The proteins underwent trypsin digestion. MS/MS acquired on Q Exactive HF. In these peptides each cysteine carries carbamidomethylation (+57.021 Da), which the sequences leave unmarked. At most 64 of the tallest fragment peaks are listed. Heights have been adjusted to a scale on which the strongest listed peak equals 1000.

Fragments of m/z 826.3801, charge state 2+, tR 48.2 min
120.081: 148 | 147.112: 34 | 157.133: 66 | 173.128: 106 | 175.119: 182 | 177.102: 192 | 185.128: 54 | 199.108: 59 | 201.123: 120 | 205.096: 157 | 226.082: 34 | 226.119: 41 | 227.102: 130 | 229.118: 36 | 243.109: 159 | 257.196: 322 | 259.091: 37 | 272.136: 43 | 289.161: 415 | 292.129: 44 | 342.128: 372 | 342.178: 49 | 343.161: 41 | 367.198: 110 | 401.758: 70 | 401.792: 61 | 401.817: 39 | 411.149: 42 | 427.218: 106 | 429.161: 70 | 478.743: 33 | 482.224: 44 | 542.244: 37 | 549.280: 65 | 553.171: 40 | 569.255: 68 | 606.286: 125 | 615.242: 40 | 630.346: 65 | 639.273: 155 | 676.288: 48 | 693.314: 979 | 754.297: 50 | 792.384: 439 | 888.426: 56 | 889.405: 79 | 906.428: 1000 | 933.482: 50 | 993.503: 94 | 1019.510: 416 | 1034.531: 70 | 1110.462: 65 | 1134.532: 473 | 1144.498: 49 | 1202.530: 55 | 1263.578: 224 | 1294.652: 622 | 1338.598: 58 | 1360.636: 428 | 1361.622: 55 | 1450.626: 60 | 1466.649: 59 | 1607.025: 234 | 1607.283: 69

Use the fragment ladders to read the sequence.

Precursor: m/z 826.3801; charge: 2+; neutral mass: 1650.746 Da.

For the y series, read from the C-terminus and start from water plus a proton (19.018):
y1 175.119: +156.101 = R
y2 289.161: +114.042 = N
y(n) 606.286: +317.125 = possibly M + W
y(n) 693.314: +87.028 = S
y(n) 792.384: +99.070 = V
y(n) 906.428: +114.044 = N
y(n) 1019.510: +113.082 = L/I
y(n) 1134.532: +115.022 = D
y(n) 1263.578: +129.046 = E
y(n) 1360.636: +97.058 = P
Subtract the last y ion from the whole peptide (MH+): 291.12 = possibly Q + Y

Start at 1.007 (a proton) and follow the b series from the N-terminus:
b2 205.096: +204.089 = possibly F + G
b3 292.129: +87.033 = S

The steps fix [204.089]SPEDLNVS[317.125]NR, where a mass stands for residues that they leave open. Any L could be I.

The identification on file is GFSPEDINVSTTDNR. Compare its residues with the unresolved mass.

The gap of 204.089 is GF, calculated 204.090.
The gap of 317.125 is TTD, calculated 317.122.
Calculated mass 1650.749 Da; observed 1650.746 Da.

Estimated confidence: 0.99
Interpreted peaks: 120.081 (Imm-F), 175.119 (y1+), 177.102 (a2+), 199.108 (PE-CO internal), 205.096 (b2+), 227.102 (PE internal), 272.136 (y2-NH3+), 289.161 (y2+), 292.129 (b3+), 342.128 (PED internal), 343.161 (DIN internal), 429.161 (SPED internal), 569.255 (PEDIN internal), 606.286 (y5+), 615.242 (b6-H2O+), 676.288 (y6-NH3+), 693.314 (y6+), 792.384 (y7+), 888.426 (y8-H2O+), 889.405 (y8-NH3+), 906.428 (y8+), 1019.510 (y9+), 1134.532 (y10+), 1263.578 (y11+), 1360.636 (y12+)
Further peaks fit a co-eluting peptide: LDKPYTGVIDCTLR/2 at m/z 825.93, with 229.118 (b2+), 549.280 (y4+), 933.482 (y8+), 1034.531 (y9+), 1294.652 (y11+)